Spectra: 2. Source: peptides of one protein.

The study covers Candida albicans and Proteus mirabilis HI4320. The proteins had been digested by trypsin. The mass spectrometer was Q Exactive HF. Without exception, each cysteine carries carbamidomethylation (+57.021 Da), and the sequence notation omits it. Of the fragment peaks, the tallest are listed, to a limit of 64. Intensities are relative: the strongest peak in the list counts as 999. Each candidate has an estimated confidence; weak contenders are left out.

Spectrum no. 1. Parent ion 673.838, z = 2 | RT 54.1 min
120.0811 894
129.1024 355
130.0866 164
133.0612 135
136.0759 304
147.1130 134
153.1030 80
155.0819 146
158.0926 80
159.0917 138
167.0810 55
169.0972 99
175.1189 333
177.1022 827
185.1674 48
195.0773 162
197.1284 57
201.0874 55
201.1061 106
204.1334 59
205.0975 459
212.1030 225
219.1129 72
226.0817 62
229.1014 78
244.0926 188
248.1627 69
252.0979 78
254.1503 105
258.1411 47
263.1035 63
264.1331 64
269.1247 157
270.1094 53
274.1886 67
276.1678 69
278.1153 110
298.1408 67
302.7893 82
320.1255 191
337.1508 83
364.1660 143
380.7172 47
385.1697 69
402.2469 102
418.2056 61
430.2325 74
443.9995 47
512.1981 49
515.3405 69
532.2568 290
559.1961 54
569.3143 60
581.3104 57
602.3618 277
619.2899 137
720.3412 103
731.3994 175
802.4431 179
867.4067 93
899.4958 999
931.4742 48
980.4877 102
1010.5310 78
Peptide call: GFDQPAESIQVR, 0.99
Ion assignments: 899.4958 [y8+] | 120.0811 [immonium F] | 177.1022 [a2+] | 205.0975 [b2+] | 175.1189 [y1+] | 602.3618 [y5+] | 320.1255 [b3+] | 244.0926 [internal DQ] | 802.4431 [y7+] | 731.3994 [y6+] | 402.2469 [y3+] | 169.0972 [internal PA] | 158.0926 [y1-NH3+] | 1010.5310 [y9-NH3+] | 385.1697 [internal PAES] | 274.1886 [y2+] | 298.1408 [internal PAE] | 263.1035 [internal FD] | 201.0874 [internal AE]
Probable co-eluting peptide: NPGVIFTSPACGK, 2+, precursor 674.34. Ions: 147.1130 [y1+] | 204.1334 [y2+] | 212.1030 [b2+] | 269.1247 [b3+] | 364.1660 [y3+] | 532.2568 [y5+] | 619.2899 [y6+] | 867.4067 [y8+] | 980.4877 [y9+]

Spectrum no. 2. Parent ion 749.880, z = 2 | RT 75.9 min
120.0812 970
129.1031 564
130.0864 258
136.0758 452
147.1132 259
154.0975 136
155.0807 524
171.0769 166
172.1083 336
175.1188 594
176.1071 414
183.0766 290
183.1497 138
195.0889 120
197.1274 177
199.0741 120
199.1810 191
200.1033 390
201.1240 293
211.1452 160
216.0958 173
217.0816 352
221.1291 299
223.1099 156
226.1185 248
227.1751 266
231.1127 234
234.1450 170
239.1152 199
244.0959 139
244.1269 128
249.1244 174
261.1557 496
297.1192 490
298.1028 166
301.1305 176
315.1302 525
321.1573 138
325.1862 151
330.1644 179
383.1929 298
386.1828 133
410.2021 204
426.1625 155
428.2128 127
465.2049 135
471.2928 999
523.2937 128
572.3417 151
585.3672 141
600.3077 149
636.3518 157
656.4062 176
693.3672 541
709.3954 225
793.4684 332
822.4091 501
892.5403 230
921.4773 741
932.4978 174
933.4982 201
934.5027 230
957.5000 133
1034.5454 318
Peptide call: FTSELVEGNAIYR, 0.99
Ion assignments: 120.0812 [immonium F] | 921.4773 [y8+] | 175.1188 [y1+] | 693.3672 [y6+] | 822.4091 [y7+] | 136.0758 [immonium Y] | 1034.5454 [y9+] | 221.1291 [a2+] | 231.1127 [b2-H2O+] | 330.1644 [internal SEL] | 249.1244 [b2+] | 636.3518 [y5+] | 321.1573 [y2-NH3+] | 465.2049 [b4+]
Probable co-eluting peptide: QADILTFHTPLNK, 2+, precursor 749.41. Ions: 147.1132 [y1+] | 200.1033 [b2+] | 261.1557 [y2+] | 315.1302 [b3+] | 428.2128 [b4+] | 471.2928 [y4+] | 572.3417 [y5+] | 709.3954 [y6+]

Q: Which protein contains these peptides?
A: Chromosome partition protein (mukF, B4ET37, Proteus mirabilis).

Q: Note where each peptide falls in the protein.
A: GFDQPAESIQVR (62-73), FTSELVEGNAIYR (90-102).

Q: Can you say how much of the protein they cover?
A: Of 440 residues, they cover 25 (6%).